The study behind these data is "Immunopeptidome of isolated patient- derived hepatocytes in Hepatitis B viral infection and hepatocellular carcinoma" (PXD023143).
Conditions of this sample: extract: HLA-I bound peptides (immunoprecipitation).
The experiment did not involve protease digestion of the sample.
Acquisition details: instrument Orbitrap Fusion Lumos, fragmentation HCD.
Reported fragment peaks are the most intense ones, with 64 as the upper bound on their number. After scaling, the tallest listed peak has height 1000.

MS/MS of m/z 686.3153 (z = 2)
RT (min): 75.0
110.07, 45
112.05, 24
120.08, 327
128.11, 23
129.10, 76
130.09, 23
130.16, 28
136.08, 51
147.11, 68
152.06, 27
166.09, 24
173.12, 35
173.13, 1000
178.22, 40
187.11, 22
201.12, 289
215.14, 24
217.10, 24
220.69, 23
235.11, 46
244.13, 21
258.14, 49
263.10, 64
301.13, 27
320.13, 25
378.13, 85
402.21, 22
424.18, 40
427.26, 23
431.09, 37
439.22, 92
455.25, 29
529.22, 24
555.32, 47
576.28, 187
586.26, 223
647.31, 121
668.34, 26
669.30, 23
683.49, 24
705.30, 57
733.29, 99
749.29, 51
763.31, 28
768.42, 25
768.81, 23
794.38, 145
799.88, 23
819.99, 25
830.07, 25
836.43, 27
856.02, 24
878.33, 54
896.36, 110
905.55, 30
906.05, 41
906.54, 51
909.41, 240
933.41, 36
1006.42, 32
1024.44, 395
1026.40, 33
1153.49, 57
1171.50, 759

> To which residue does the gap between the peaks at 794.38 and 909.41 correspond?
The peaks are 115.03 apart, matching aspartate (D) with residue mass 115.03.

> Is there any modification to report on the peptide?
The answer is no.

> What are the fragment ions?
a2 173.13, y9 1171.50, y8 1024.44, F immonium 120.08, b2 201.12, y7 909.41, y9++ 586.26, y4 576.28, y6 794.38, y5 647.31, y3 439.22, internal FDD 378.13, y1-H2O 129.10, y1 147.11, internal FD 263.10, y9-H2O 1153.49, Y immonium 136.08, y2-H2O 258.14, internal FD-CO 235.11, H immonium 110.07, b8 933.41, internal HY 301.13, y1-NH3 130.09

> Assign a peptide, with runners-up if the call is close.
SIFDDFAHYEK, high